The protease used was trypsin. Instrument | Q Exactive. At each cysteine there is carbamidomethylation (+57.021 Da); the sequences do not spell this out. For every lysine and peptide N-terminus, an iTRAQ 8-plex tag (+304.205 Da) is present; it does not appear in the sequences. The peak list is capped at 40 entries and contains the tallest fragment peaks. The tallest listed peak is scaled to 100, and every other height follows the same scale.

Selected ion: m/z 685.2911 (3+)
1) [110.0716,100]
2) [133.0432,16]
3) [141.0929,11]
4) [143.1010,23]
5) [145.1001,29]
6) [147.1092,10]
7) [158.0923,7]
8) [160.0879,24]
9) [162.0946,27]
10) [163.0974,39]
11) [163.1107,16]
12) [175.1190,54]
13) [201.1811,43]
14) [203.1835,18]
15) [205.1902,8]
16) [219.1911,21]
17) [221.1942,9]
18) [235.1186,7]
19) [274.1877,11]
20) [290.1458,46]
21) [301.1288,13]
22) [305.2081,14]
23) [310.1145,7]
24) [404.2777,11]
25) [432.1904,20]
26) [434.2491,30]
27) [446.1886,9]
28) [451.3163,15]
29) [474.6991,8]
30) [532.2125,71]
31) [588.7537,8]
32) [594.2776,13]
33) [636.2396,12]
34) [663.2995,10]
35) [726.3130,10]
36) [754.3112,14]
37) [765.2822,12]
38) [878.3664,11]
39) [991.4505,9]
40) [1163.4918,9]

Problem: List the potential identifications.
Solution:
1) ECCHGDLLECADDR (confidence 0.99)

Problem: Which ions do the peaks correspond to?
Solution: 110.0716: immonium H, 133.0432: immonium C(cam), 158.0923: y1-NH3, 175.1190: y1, 290.1458: y2, 305.2081: tag ion, 310.1145: y5-NH3++, 434.2491: b1, 446.1886: b4++, 474.6991: b5++, 532.2125: b6++, 588.7537: b7++, 594.2776: b2, 636.2396: y5, 726.3130: a3, 754.3112: b3, 765.2822: y6, 878.3664: y7, 991.4505: y8, 1163.4918: y10